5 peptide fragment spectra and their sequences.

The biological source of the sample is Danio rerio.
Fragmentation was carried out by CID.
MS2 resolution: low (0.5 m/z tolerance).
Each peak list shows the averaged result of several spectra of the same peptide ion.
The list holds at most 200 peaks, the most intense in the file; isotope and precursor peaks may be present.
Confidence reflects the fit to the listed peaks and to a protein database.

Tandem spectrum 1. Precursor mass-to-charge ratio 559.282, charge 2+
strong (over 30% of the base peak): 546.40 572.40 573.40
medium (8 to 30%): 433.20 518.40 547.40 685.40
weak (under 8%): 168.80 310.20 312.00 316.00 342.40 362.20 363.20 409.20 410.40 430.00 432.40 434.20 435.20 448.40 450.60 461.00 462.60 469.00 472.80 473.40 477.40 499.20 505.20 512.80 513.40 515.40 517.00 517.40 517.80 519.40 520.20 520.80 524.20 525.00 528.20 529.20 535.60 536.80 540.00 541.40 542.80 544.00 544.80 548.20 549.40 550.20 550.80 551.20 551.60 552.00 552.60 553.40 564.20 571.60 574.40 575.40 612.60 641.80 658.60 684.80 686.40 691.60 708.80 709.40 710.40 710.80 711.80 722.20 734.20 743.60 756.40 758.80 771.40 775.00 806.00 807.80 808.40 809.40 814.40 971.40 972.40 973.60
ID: E(-18.01)SYAIYVYK
Estimated confidence: firm
Could also be: n/a
Formula: C55H76N10O15; Matched intensity: 71%
Peak assignments:
m/z 310.20: y2
m/z 409.20: y3
m/z 433.20: b4
m/z 434.20: b4 isotope
m/z 518.40: a5
m/z 546.40: b5
m/z 547.40: b5 isotope
m/z 550.20: prec-18^2
m/z 572.40: y4
m/z 573.40: y4 isotope
m/z 685.40: y5
m/z 686.40: y5 isotope
m/z 709.40: b6
m/z 710.40: b6 isotope
m/z 808.40: b7
m/z 809.40: b7 isotope

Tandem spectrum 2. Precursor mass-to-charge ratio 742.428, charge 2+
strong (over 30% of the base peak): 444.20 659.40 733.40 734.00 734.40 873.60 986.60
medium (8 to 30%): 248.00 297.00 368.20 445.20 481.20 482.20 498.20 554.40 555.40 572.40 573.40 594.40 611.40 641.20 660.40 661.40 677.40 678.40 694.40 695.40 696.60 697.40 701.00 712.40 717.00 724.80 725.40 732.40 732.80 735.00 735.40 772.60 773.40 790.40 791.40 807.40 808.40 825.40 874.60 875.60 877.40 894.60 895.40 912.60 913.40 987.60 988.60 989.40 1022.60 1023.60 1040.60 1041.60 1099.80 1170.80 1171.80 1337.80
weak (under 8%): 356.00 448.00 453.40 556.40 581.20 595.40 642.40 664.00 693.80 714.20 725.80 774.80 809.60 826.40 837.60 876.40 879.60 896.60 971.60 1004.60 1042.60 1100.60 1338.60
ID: QGQALITLSQPVTK
Estimated confidence: firm
Could also be: n/a
Formula: C65H114N18O21; Matched intensity: 54%
Peak assignments:
m/z 368.20: b4-17
m/z 444.20: y4
m/z 445.20: y4 isotope
m/z 481.20: b5-17
m/z 482.20: b5-17 isotope
m/z 498.20: b5
m/z 554.40: y5-18
m/z 572.40: y5
m/z 573.40: y5 isotope
m/z 594.40: b6-17
m/z 595.40: b6-17 isotope
m/z 611.40: b6
m/z 659.40: y6
m/z 660.40: y6 isotope
m/z 694.40: b7-18
m/z 695.40: b7-17
m/z 712.40: b7
m/z 733.40: prec-18^2
m/z 772.60: y7
m/z 807.40: b8-18
m/z 825.40: b8
m/z 826.40: b8 isotope
m/z 873.60: y8
m/z 874.60: y8 isotope
m/z 894.60: b9-18
m/z 912.60: b9
m/z 986.60: y9
m/z 987.60: y9 isotope
m/z 1022.60: b10-18
m/z 1040.60: b10
m/z 1041.60: b10 isotope
m/z 1099.80: y10
m/z 1170.80: y11
m/z 1171.80: y11 isotope
m/z 1337.80: b13

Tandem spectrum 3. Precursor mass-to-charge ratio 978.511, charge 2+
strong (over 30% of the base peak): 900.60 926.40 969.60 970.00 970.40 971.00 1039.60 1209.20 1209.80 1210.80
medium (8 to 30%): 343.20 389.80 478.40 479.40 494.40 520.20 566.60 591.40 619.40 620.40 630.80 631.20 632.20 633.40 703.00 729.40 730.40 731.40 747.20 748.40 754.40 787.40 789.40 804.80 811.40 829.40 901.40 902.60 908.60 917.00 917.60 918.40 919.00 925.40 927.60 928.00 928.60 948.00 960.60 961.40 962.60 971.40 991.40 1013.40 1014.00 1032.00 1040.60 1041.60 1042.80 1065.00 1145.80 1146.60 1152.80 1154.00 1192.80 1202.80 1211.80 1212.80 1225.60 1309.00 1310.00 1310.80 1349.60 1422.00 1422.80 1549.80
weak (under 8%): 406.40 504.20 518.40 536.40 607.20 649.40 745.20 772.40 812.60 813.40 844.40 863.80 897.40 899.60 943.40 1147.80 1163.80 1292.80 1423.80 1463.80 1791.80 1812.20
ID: QDYQLVGIIDGYLSLMK
Estimated confidence: firm
Could also be: n/a
Formula: C89H142N20O27S; Matched intensity: 44%
Peak assignments:
m/z 478.40: y4
m/z 518.40: b4-17
m/z 591.40: y5
m/z 620.40: a5
m/z 631.20: b5-17
m/z 729.40: b6-18
m/z 730.40: b6-17
m/z 731.40: b6-17 isotope
m/z 747.20: b6
m/z 754.40: y6
m/z 787.40: b7-17
m/z 811.40: y7
m/z 812.60: y7 isotope
m/z 899.60: b8-18
m/z 917.60: b8
m/z 918.40: b8 isotope
m/z 926.40: y8
m/z 927.60: y8 isotope
m/z 969.60: prec-18^2
m/z 1039.60: y9
m/z 1040.60: y9 isotope
m/z 1145.80: b10
m/z 1152.80: y10
m/z 1154.00: y10 isotope
m/z 1202.80: b11
m/z 1209.80: y11
m/z 1210.80: y11 isotope
m/z 1309.00: y12
m/z 1310.00: y12 isotope
m/z 1422.00: y13
m/z 1422.80: y13 isotope
m/z 1549.80: y14
m/z 1791.80: b16-18

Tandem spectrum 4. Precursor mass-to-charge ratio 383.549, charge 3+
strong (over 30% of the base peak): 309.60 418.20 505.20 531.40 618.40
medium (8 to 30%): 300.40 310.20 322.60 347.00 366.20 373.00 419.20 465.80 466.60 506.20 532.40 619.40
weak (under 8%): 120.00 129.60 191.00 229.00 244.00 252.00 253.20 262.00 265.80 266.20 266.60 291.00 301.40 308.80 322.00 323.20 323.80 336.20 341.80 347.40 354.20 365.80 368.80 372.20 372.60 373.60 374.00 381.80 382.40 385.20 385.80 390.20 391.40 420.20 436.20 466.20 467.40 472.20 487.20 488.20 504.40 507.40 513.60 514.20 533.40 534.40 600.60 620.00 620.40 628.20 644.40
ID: KAFAIIDQDK
Estimated confidence: firm
Could also be: n/a
Formula: C52H85N13O16; Matched intensity: 70%
Peak assignments:
m/z 120.00: imm(F)
m/z 309.60: y5^2
m/z 322.60: b6^2
m/z 347.00: b3
m/z 366.20: y6^2
m/z 373.00: y3-17
m/z 390.20: y3
m/z 391.40: y3 isotope
m/z 418.20: b4
m/z 419.20: b4 isotope
m/z 505.20: y4
m/z 506.20: y4 isotope
m/z 531.40: b5
m/z 532.40: b5 isotope
m/z 618.40: y5
m/z 619.40: y5 isotope
m/z 644.40: b6

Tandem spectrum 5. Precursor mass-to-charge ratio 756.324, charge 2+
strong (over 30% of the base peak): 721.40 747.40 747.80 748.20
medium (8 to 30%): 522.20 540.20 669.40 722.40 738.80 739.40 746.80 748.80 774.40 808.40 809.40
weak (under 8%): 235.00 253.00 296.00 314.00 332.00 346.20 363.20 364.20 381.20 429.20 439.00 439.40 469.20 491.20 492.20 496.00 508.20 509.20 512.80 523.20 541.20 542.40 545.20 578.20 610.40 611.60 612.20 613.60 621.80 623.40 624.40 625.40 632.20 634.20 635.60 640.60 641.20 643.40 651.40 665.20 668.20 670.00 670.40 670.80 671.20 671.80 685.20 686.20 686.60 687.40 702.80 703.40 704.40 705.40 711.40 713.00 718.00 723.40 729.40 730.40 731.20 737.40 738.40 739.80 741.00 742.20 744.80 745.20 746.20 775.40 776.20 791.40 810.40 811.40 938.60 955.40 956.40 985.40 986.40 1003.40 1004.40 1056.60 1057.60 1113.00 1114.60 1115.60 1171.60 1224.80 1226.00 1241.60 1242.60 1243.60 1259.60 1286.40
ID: QPDDTFSPDQQPH
Estimated confidence: firm
Could also be: n/a
Formula: C64H90N18O25; Matched intensity: 40%
Peak assignments:
m/z 363.20: y3-18
m/z 364.20: y3-17
m/z 381.20: y3
m/z 509.20: y4
m/z 540.20: b5-17
m/z 624.40: y5
m/z 703.40: y6-18
m/z 721.40: y6
m/z 722.40: y6 isotope
m/z 747.40: prec-18^2
m/z 774.40: b7-17
m/z 808.40: y7
m/z 809.40: y7 isotope
m/z 955.40: y8
m/z 956.40: y8 isotope
m/z 985.40: b9-18
m/z 1003.40: b9
m/z 1004.40: b9 isotope
m/z 1056.60: y9
m/z 1057.60: y9 isotope
m/z 1171.60: y10
m/z 1241.60: b11-18
m/z 1242.60: b11-17
m/z 1243.60: b11-17 isotope
m/z 1259.60: b11